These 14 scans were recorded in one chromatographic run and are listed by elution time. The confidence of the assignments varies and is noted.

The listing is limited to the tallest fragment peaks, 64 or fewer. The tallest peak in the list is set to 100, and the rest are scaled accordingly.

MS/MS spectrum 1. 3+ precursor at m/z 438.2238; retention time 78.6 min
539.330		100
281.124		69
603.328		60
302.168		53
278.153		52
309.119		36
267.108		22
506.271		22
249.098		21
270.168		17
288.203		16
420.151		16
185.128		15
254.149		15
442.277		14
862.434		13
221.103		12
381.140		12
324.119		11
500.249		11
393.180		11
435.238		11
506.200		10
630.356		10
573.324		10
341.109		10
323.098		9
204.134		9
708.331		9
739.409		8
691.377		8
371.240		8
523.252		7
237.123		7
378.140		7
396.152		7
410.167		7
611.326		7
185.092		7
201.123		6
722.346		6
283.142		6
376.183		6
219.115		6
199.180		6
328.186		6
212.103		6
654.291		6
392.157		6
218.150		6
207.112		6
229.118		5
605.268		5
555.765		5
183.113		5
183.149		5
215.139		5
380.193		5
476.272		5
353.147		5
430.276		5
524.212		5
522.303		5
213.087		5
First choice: ALEHEQVLDMK
Probability correct: 99%
Formula: C56H93N15O19S | Residues the ladder does not order: A1-L2, E5-Q6, V7-L8, M10-K11
Marked peaks: 185.128 [b(2)]; 278.153 [y(2)]; 393.180 [y(3)]; 500.249 [y(8)++]; 555.765 [y(9)-H2O++]; 708.331 [b(6)]; 862.434 [y(7)]

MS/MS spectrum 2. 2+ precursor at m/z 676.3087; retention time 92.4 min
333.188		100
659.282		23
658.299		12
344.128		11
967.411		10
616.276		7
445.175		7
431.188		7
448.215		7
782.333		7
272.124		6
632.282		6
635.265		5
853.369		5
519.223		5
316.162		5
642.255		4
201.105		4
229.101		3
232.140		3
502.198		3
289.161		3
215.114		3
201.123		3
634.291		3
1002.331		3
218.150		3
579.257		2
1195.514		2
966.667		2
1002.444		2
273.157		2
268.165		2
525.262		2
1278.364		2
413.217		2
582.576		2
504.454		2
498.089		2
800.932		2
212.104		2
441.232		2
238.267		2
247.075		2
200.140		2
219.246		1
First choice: GVDINAFSDEER
Probability correct: 90%
Formula: C56H86N16O23 | Residues the ladder does not order: G1-V2, S8-R12
Marked peaks: 272.124 [b(3)]; 635.265 [y(5)]; 782.333 [y(6)]; 853.369 [y(7)]; 967.411 [y(8)]; 1195.514 [y(10)]

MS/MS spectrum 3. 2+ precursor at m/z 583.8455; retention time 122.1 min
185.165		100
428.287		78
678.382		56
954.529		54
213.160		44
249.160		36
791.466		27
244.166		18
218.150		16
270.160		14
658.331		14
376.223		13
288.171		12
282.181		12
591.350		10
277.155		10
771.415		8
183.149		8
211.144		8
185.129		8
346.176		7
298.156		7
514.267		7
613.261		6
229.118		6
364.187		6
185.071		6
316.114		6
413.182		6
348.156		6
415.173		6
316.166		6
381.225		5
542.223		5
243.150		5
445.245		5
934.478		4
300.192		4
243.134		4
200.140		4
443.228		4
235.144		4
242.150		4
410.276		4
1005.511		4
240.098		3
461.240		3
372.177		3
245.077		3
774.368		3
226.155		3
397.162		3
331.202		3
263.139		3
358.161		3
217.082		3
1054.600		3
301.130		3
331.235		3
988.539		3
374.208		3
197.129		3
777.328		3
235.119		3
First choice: LVYISYPLAK
Probability correct: 99%
Formula: C58H91N11O14 | Residues the ladder does not order: L1-V2, A9-K10
Marked peaks: 183.149 [internal-PL-CO]; 185.129 [internal-LA]; 185.165 [a(2)]; 200.140 [y(2)-H2O]; 211.144 [internal-PL]; 213.160 [b(2)]; 218.150 [y(2)]; 235.144 [internal-VY-CO]; 249.160 [internal-YI-CO]; 263.139 [internal-VY]; 277.155 [internal-YI]; 282.181 [internal-PLA]; 331.235 [y(3)]; 346.176 [internal-YIS-H2O]; 348.156 [internal-SYP]; 364.187 [internal-YIS]; 374.208 [internal-YPL]; 376.223 [b(3)]; 410.276 [y(4)-H2O]; 428.287 [y(4)]; 445.245 [internal-YPLA]; 461.240 [internal-ISYP]; 591.350 [y(5)]; 678.382 [y(6)]; 791.466 [y(7)]; 954.529 [y(8)]

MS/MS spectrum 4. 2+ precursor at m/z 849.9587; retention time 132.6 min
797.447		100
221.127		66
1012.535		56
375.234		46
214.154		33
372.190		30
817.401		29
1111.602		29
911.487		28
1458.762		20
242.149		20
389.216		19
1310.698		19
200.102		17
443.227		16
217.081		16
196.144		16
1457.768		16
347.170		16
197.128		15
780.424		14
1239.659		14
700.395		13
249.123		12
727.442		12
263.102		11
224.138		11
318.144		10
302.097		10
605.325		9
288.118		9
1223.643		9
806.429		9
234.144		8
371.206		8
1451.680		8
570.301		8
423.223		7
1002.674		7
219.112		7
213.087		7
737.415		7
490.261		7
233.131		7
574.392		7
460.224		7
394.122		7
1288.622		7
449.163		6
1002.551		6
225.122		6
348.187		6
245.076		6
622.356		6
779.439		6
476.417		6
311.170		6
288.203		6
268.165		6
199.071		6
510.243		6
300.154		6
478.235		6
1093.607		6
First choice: QLFAQVTNPPIDSIR
Probability correct: 99%
Formula: C76H123N21O23 | Residues the ladder does not order: Q1-L2, P10-I11, I14-R15
Marked peaks: 200.102 [internal-AQ]; 214.154 [a(2)]; 219.112 [internal-FA]; 224.138 [b(2)-H2O]; 225.122 [b(2)-NH3]; 242.149 [b(2)]; 288.203 [y(2)]; 347.170 [internal-FAQ]; 371.206 [b(3)-H2O]; 372.190 [b(3)-NH3]; 375.234 [y(3)]; 389.216 [b(3)]; 423.223 [internal-PPID]; 443.227 [b(4)-NH3]; 490.261 [y(4)]; 570.301 [b(5)-H2O]; 700.395 [y(6)]; 779.439 [y(7)-H2O]; 780.424 [y(7)-NH3]; 797.447 [y(7)]; 911.487 [y(8)]; 1012.535 [y(9)]; 1111.602 [y(10)]; 1239.659 [y(11)]; 1310.698 [y(12)]; 1457.768 [y(13)]; 1458.762 [y(13) iso1]

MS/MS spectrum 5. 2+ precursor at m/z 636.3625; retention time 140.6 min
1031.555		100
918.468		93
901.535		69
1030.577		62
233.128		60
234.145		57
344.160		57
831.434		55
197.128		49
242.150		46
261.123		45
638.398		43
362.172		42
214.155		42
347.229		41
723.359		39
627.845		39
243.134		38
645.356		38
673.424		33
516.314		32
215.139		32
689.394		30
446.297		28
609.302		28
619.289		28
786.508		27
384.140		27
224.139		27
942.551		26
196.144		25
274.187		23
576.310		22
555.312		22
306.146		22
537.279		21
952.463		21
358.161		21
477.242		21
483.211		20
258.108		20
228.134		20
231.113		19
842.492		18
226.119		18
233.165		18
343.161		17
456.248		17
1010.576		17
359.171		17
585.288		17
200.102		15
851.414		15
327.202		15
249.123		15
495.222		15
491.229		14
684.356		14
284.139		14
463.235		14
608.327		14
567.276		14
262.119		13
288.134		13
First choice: GALEDLNLVISK
Probability correct: 99%
Formula: C56H98N14O19 | Residues the ladder does not order: G1-L3, N7-L8, S11-K12
Marked peaks: 214.155 [a(3)]; 224.139 [b(3)-H2O]; 234.145 [y(2)]; 242.150 [b(3)]; 327.202 [internal-NLV]; 343.161 [internal-DLN]; 347.229 [y(3)]; 358.161 [internal-LED]; 446.297 [y(4)]; 456.248 [internal-DLNL]; 627.845 [prec-NH3++]; 673.424 [y(6)]; 786.508 [y(7)]; 901.535 [y(8)]; 1030.577 [y(9)]
Another precursor seems to contribute: QLLSWELEVR, charge 2, m/z 636.85; its peaks: 274.187 [y(2)]; 516.314 [y(4)]; 645.356 [y(5)]; 831.434 [y(6)]; 918.468 [y(7)]; 1031.555 [y(8)]

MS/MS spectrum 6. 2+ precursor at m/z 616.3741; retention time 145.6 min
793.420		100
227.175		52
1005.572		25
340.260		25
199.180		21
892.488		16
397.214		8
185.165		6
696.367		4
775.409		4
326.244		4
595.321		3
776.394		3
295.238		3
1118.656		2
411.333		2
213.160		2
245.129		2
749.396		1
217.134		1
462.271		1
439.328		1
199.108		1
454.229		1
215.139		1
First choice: ILLVPTSSVFR
Probability correct: 99%
Formula: C58H98N14O15 | Residues the ladder does not order: S7-R11
Marked peaks: 185.165 [internal-LV-CO]; 199.108 [internal-PT]; 199.180 [a(2)]; 213.160 [internal-LV]; 227.175 [b(2)]; 326.244 [internal-LLV]; 340.260 [b(3)]; 397.214 [y(7)++]; 411.333 [a(4)]; 439.328 [b(4)]; 595.321 [y(5)]; 696.367 [y(6)]; 775.409 [y(7)-H2O]; 776.394 [y(7)-NH3]; 793.420 [y(7)]; 892.488 [y(8)]; 1005.572 [y(9)]; 1118.656 [y(10)]

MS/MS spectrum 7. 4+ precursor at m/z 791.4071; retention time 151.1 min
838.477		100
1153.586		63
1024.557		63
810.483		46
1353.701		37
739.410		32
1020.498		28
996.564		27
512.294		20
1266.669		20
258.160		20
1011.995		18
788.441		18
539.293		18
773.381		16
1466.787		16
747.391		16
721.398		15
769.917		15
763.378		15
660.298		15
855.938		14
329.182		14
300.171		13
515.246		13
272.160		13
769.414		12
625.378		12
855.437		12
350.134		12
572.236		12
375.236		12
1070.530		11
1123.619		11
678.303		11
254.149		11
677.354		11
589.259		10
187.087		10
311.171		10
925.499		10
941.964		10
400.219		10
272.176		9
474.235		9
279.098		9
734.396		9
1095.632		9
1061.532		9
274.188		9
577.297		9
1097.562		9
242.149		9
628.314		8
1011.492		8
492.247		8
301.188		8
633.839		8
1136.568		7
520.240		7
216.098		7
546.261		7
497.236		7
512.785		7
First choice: VARPDLSVWVGTGDGDALSIGGNHYIHTVR
Probability correct: 99%
Formula: C139H216N42O43 | Residues the ladder does not order: V1-D5, L6-S7, G11-D14, G15-D16, G21-N23, V29-R30
Marked peaks: 216.098 [internal-GTG]; 254.149 [internal-ALS-H2O]; 272.160 [internal-ALS]; 274.188 [y(2)]; 375.236 [y(3)]; 512.294 [y(4)]; 512.785 [b(9)++]; 539.293 [b(5)]; 577.297 [y(10)++]; 625.378 [y(5)]; 633.839 [y(11)++]; 677.354 [y(12)++]; 721.398 [b(7)-H2O]; 739.410 [b(7)]; 769.414 [y(14)++]; 769.917 [y(14)++ iso1]; 788.441 [y(6)]; 810.483 [a(8)]; 838.477 [b(8)]; 855.437 [y(16)++]; 855.938 [y(16)++ iso1]; 925.499 [y(7)]; 996.564 [a(9)]; 1011.492 [y(20)-H2O++]; 1011.995 [y(20)-H2O++ iso1]; 1020.498 [y(20)++]; 1024.557 [b(9)]; 1095.632 [a(10)]; 1123.619 [b(10)]; 1136.568 [y(10)-NH3]; 1153.586 [y(10)]; 1266.669 [y(11)]; 1353.701 [y(12)]; 1466.787 [y(13)]

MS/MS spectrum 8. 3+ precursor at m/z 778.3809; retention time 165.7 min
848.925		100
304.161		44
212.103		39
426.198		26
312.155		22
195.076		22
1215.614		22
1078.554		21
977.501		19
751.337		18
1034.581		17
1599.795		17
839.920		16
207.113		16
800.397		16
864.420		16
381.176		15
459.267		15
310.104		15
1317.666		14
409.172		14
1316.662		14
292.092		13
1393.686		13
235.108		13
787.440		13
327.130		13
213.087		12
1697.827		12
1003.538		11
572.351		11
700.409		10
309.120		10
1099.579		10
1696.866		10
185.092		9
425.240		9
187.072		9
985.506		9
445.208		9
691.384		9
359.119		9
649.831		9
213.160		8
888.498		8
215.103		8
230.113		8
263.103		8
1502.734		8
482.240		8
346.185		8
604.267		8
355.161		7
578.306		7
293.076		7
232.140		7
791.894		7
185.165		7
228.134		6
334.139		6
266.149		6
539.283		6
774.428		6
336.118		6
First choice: AYGDPAFEYFGINTSQLINGR
Probability correct: 90%
Formula: C106H153N27O33 | Residues the ladder does not order: A1-Y2, G3-T14, G20-R21
Marked peaks: 207.113 [a(2)]; 232.140 [y(2)]; 235.108 [b(2)]; 346.185 [y(3)]; 459.267 [y(4)]; 572.351 [y(5)]; 578.306 [y(11)-NH3++]; 700.409 [y(6)]; 787.440 [y(7)]; 985.506 [y(9)-NH3]
Another precursor seems to contribute: NPDVIVPPWTHTLLFQGDER, charge 3, m/z 778.73; its peaks: 212.103 [b(2)]; 304.161 [y(2)]; 327.130 [b(3)]; 426.198 [b(4)]; 539.283 [b(5)]; 604.267 [y(5)]; 751.337 [y(6)]; 864.420 [y(7)]; 977.501 [y(8)]; 1078.554 [y(9)]; 1215.614 [y(10)]; 1316.662 [y(11)]; 1502.734 [y(12)]; 1599.795 [y(13)]

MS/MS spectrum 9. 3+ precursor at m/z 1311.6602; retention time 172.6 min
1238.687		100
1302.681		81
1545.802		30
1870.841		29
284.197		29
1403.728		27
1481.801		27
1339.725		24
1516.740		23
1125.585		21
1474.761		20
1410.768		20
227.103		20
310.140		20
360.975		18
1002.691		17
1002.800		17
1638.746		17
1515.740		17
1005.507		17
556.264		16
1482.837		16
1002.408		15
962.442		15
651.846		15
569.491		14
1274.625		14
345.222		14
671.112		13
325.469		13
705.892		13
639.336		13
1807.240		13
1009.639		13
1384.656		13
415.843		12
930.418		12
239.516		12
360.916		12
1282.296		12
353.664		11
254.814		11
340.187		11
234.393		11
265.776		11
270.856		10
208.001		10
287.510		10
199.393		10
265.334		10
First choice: IVAITDNNGNLQFDPETEVFAVAATPTVQTGM(+15.99)AGVGLR
Probability correct: 60%
Marked peaks: 284.197 [b(3)]; 345.222 [y(3)]; 556.264 [internal-PETEV]; 651.846 [y(13)++]; 1005.507 [y(10)]; 1125.585 [b(11)]; 1238.687 [y(13)-CH4SO]; 1302.681 [y(13)]; 1339.725 [y(14)-CH4SO]; 1403.728 [y(14)]; 1410.768 [y(15)-CH4SO]; 1474.761 [y(15)]; 1481.801 [y(16)-CH4SO]; 1515.740 [b(14)]; 1516.740 [b(14) iso1]; 1545.802 [y(16)]

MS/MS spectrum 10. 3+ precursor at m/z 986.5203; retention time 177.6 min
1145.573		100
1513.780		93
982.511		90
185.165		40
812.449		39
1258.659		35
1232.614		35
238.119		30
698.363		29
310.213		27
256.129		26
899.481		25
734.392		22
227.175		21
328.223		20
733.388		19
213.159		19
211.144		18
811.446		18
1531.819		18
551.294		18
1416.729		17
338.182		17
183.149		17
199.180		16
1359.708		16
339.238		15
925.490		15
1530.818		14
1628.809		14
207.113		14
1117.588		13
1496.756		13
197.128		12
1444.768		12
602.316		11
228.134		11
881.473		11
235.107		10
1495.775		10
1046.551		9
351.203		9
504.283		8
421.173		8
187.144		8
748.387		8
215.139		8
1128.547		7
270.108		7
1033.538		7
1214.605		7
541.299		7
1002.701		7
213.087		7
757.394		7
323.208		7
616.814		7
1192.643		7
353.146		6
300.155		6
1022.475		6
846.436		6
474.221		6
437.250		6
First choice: LVPLKSDSALSFADPGTLYGNLFNVYR
Probability correct: 99%
Formula: C137H209N33O40 | Residues the ladder does not order: L1-V2, L4-A13, Y26-R27
Marked peaks: 183.149 [internal-PL-CO]; 185.165 [a(2)]; 187.144 [internal-TL-CO]; 197.128 [internal-VP]; 207.113 [internal-SF-CO]; 211.144 [internal-PL]; 213.087 [internal-DP]; 213.159 [b(2)]; 215.139 [internal-TL]; 228.134 [internal-NL]; 235.107 [internal-SF]; 238.119 [internal-PGT-H2O]; 256.129 [internal-PGT]; 270.108 [internal-DPG]; 310.213 [b(3)]; 338.182 [y(2)]; 339.238 [internal-PLK]; 421.173 [internal-SFAD]; 437.250 [y(3)]; 541.299 [internal-PLKSD]; 551.294 [y(4)]; 698.363 [y(5)]; 748.387 [y(13)-H2O++]; 757.394 [y(13)++]; 811.446 [y(6)]; 925.490 [y(7)]; 982.511 [y(8)]; 1128.547 [y(9)-NH3]; 1145.573 [y(9)]; 1258.659 [y(10)]; 1359.708 [y(11)]; 1416.729 [y(12)]; 1444.768 [b(14)]; 1495.775 [y(13)-H2O]; 1496.756 [y(13)-NH3]; 1513.780 [y(13)]; 1628.809 [y(14)]

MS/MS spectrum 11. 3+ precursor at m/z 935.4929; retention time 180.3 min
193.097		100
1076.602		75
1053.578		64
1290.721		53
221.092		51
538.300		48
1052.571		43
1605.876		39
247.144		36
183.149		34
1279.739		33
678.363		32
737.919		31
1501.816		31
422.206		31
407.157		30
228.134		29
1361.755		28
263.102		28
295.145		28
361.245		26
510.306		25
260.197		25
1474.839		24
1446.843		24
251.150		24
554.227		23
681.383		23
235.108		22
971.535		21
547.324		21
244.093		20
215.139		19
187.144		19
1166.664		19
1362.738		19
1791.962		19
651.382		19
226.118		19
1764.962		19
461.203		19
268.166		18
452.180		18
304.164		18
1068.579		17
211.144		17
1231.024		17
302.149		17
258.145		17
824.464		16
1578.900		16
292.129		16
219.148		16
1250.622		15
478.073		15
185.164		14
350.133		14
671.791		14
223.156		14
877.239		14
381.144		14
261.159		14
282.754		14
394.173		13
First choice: GYADFVPLGGNVIPLRGTDAIMWTIK
Probability correct: 90%
Formula: C130H202N32O35S | Residues the ladder does not order: G1-Y2, P7-L8, G9-I13, P14-I21, I25-K26
Marked peaks: 193.097 [a(2)]; 221.092 [b(2)]; 228.134 [internal-LGG]; 260.197 [y(2)]; 268.166 [internal-PLG]; 292.129 [b(3)]; 350.133 [internal-YAD]; 361.245 [y(3)]; 407.157 [b(4)]; 538.300 [internal-PLGGNV]; 547.324 [y(4)]; 554.227 [b(5)]; 678.363 [y(5)]; 971.535 [y(18)++]; 1076.602 [y(20)++]; 1501.816 [y(13)]

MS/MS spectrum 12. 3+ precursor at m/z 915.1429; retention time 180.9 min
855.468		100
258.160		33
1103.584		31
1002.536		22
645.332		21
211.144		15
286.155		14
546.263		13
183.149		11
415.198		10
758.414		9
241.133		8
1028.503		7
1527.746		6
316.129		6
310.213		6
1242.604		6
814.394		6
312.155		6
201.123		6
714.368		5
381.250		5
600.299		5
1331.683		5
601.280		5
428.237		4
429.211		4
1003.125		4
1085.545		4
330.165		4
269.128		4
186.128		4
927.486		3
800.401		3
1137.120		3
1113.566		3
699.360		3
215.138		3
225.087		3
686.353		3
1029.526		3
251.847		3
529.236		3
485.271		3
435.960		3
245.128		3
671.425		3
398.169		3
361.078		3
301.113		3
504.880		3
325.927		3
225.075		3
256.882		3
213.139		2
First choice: WVEWIKENLDVDITFPIVAANDR
Probability correct: 99%
Formula: C127H191N31O37 | Residues the ladder does not order: W1-V2, I5-N8, L9-V11, A19-R23
Marked peaks: 183.149 [internal-PI-CO]; 211.144 [internal-PI]; 215.138 [internal-IT]; 245.128 [internal-FP]; 258.160 [a(2)]; 286.155 [b(2)]; 301.113 [internal-AND]; 310.213 [internal-PIV]; 312.155 [internal-DIT-H2O]; 316.129 [internal-EW]; 330.165 [internal-DIT]; 381.250 [internal-PIVA]; 415.198 [b(3)]; 428.237 [y(8)++]; 429.211 [internal-EWI]; 485.271 [internal-IKEN]; 529.236 [y(5)-NH3]; 546.263 [y(5)]; 601.280 [b(4)]; 645.332 [y(6)]; 758.414 [y(7)]; 855.468 [y(8)]; 1002.536 [y(9)]; 1085.545 [b(8)]; 1103.584 [y(10)]; 1331.683 [y(12)]; 1527.746 [b(12)]

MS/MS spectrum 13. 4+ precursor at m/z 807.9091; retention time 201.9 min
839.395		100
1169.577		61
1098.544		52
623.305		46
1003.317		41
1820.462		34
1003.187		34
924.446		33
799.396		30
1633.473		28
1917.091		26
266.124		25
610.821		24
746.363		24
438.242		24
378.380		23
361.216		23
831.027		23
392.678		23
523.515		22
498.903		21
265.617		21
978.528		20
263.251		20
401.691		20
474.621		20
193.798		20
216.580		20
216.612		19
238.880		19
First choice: VVEFAHQHDVTVEGELGVLAGIEDEVHATK
Probability correct: 60%
Marked peaks: 266.124 [internal-HQ]; 438.242 [y(4)-H2O]; 623.305 [b(11)-H2O++]; 746.363 [b(13)++]; 799.396 [y(7)]; 839.395 [b(15)++]; 924.446 [b(17)++]; 1098.544 [y(10)]; 1169.577 [y(11)]

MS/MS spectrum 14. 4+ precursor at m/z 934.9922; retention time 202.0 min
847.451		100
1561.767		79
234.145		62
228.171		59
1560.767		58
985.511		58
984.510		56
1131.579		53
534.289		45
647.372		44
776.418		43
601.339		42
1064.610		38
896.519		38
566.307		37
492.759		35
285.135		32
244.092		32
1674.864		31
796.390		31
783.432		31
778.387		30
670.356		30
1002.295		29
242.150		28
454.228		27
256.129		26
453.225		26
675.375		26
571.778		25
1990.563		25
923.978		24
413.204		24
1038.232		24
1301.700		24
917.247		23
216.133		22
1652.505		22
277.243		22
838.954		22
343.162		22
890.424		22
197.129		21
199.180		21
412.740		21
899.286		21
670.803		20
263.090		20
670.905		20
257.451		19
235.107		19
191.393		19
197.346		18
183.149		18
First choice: VKDQAGALIPAHFITEVTATIGGDTVFHAELGSGVSK
Probability correct: 90%
Formula: C167H266N44O53 | Residues the ladder does not order: V1-K2, D3-A7, P10-A11, F13-I21, G22-V26, G32-V35, S36-K37
Marked peaks: 216.133 [y(2)-H2O]; 228.171 [b(2)]; 234.145 [y(2)]; 242.150 [internal-GAL]; 244.092 [internal-DQ]; 285.135 [internal-HF]; 343.162 [internal-IGGD]; 453.225 [internal-PAHF]; 454.228 [b(4)-NH3]; 492.759 [y(10)++]; 534.289 [y(6)]; 566.307 [internal-PAHFI]; 601.339 [b(12)++]; 647.372 [y(7)]; 670.356 [b(7)]; 776.418 [y(8)]; 783.432 [b(8)]; 847.451 [y(9)]; 896.519 [b(9)]; 984.510 [y(10)]; 985.511 [y(29)+++]; 1064.610 [b(11)]; 1131.579 [y(11)]; 1560.767 [y(16)]; 1561.767 [y(16) iso1]

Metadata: The sample was prepared from Chlorobaculum tepidum TLS. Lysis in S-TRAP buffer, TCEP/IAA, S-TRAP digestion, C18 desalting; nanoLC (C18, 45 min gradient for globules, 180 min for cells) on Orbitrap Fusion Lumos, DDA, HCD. Sample details: material: whole cell lysate; time: 40 hours post incubation. Digestion enzyme: trypsin. For these spectra the fragmentation method was HCD.